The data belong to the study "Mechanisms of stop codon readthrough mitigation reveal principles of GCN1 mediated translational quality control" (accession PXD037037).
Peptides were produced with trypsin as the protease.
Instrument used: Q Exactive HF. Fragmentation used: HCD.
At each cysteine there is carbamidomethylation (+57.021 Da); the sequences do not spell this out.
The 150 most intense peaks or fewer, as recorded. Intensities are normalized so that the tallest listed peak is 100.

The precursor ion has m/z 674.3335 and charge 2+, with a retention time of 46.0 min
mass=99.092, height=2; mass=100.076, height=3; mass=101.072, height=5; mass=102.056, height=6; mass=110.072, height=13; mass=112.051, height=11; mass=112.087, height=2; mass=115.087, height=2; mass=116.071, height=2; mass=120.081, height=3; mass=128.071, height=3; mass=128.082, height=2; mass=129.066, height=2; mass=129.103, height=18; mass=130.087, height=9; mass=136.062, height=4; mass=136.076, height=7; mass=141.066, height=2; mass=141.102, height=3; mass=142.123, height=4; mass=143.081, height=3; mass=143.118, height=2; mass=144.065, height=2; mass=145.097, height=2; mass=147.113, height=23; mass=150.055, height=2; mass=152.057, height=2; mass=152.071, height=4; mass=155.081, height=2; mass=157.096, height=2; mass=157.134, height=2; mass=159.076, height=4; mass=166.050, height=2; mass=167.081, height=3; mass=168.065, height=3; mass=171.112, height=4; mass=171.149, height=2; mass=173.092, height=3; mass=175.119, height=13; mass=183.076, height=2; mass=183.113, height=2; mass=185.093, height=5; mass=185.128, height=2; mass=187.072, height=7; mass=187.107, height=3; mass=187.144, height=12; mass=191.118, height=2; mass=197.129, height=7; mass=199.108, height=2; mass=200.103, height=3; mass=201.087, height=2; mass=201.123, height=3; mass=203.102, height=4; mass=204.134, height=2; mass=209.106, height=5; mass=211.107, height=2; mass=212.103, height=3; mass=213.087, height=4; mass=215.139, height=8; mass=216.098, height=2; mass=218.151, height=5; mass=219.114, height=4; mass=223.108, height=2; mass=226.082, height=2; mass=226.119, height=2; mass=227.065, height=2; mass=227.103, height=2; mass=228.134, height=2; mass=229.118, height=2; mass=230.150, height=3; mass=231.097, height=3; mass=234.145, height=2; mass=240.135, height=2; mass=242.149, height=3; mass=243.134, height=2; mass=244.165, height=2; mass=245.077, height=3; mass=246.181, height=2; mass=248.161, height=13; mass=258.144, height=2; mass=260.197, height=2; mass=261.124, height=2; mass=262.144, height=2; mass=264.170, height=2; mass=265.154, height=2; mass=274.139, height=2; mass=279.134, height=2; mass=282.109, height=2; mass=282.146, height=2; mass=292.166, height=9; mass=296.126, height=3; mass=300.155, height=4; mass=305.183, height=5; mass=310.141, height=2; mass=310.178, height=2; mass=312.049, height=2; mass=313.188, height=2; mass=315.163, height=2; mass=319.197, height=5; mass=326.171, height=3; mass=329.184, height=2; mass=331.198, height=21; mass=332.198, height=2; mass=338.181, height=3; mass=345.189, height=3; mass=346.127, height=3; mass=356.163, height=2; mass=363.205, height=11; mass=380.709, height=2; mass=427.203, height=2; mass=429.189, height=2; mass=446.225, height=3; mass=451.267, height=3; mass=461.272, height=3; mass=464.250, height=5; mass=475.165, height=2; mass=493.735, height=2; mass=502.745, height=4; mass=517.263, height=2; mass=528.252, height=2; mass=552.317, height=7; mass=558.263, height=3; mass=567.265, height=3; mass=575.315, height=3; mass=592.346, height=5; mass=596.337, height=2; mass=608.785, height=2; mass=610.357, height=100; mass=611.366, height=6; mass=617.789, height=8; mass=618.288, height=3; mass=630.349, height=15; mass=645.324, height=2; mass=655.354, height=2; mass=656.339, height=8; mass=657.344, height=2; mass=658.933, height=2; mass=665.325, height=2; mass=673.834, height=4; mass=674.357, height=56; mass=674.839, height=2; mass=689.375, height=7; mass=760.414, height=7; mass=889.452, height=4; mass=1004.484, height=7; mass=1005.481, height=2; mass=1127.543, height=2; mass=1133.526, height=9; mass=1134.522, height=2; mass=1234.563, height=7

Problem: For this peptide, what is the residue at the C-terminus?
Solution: It is arginine (R).

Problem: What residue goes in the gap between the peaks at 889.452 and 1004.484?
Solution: They sit 115.032 apart, and that matches aspartate (D) (residue mass 115.027).

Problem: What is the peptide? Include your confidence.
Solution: ITEDEAHTLYR
Reliability: 0.99

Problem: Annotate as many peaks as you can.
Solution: y1 +R (175.12) | y2 +Y (338.18) | y3 +L (451.27) | y4 +T (552.32) | y5 +H (689.38) | y5^2 (345.19) | y6 +A (760.41) | y6^2 (380.71) | y7 +E (889.45) | y8 +D (1004.48) | y8^2 (502.75) | y9 +E (1133.53) | y9^2 (567.27) | y10 +T (1234.56) | y10^2 (617.79) | b2 +IT (215.14) | y8-18^2 (493.74) | y9-18^2 (558.26) | y10-18^2 (608.79) | b2-18 (197.13) | b3-18 (326.17) | a2 (187.14) | precursor-18^2 (665.33) | int(TED) (346.13) | int(TEDE) (475.17) | imm E (102.06) | imm H (110.07) | imm R-17 (112.09) | imm Y (136.08) | y10^2+i (618.29) | y8+i (1005.48) | y9+i (1134.52)

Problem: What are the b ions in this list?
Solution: b2.

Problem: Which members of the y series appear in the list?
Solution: y1, y2, y3, y4, y5, y6, y7, y8, y9 and y10.

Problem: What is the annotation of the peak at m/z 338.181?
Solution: Ion: y2. m/z: 338.181. Corresponds to the last 2 residues (YR), charge 1+.